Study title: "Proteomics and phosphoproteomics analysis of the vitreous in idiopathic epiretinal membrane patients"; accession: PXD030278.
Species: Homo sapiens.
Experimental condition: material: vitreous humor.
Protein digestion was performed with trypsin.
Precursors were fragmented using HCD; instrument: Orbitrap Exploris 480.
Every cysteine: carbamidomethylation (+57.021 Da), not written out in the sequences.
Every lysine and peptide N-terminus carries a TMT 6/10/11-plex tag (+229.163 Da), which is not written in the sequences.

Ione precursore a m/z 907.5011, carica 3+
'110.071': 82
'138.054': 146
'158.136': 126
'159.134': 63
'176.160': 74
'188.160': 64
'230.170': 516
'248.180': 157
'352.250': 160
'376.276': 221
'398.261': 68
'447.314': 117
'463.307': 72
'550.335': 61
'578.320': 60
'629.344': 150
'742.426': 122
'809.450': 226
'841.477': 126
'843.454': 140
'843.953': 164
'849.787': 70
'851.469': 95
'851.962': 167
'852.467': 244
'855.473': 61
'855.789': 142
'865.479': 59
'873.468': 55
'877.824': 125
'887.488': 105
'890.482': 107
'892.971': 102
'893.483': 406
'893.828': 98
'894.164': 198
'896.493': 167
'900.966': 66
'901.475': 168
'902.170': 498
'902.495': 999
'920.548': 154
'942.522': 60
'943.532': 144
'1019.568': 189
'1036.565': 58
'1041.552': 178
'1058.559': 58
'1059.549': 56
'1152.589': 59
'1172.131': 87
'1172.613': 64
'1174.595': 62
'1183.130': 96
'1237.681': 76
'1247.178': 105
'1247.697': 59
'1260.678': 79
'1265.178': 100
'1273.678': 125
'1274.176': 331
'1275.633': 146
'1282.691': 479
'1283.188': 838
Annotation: y1 (376.28), y2 (447.31), y6 (920.55), y12++ (851.47), b5 (1019.57), b11++ (900.97), tag ion (230.17)
Interpretation: SETKDLLFRDDTVCLAK with a sodium ion in place of a proton (+21.982 Da); the site is not settled (prob. 0.40)